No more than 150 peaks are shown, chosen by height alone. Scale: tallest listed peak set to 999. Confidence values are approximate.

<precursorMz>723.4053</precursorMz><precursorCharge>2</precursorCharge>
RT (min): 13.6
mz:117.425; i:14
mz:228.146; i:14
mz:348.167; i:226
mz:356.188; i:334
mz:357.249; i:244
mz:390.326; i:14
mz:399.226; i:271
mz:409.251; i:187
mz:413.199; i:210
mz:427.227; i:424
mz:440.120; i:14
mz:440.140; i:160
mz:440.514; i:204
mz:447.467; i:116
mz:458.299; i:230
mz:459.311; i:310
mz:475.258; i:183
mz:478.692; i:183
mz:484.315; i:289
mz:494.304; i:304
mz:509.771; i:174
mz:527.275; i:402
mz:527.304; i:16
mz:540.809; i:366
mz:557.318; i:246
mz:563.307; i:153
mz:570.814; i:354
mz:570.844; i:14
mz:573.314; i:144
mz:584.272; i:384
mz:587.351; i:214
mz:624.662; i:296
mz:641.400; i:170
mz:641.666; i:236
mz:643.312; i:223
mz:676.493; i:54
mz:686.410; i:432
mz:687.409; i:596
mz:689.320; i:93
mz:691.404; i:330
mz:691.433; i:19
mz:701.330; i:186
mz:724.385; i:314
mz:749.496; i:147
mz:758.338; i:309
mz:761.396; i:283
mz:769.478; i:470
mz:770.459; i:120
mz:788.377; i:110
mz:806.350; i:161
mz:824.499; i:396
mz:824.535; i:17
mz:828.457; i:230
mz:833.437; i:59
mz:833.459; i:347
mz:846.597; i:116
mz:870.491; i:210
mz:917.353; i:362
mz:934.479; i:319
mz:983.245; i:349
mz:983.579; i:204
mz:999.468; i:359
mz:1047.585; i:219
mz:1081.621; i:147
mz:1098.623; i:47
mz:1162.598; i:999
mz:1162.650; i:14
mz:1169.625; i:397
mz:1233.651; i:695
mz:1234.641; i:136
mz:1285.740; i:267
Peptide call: VLADLTM[Oxidation]LDTPIK (prob. 99%)
PTMs: oxidation on M7
Precursor error: +7.8 ppm
Bond coverage: 9 of 12
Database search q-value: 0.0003
Fragment assignments: 357.249 is y3+, 399.226 is b4+, 458.299 is y4+, 475.258 is internal LTM[Oxidation]L, 494.304 is b5-H2O+, 573.314 is y5+, 686.410 is y6+, 691.404 is precursor-CH4SO++, 833.437 is y7+, 870.491 is y8-CH4SO+, 934.479 is y8+, 983.579 is y9-CH4SO+, 1047.585 is y9+, 1162.598 is y10+, 1233.651 is y11+

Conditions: The protease used was trypsin.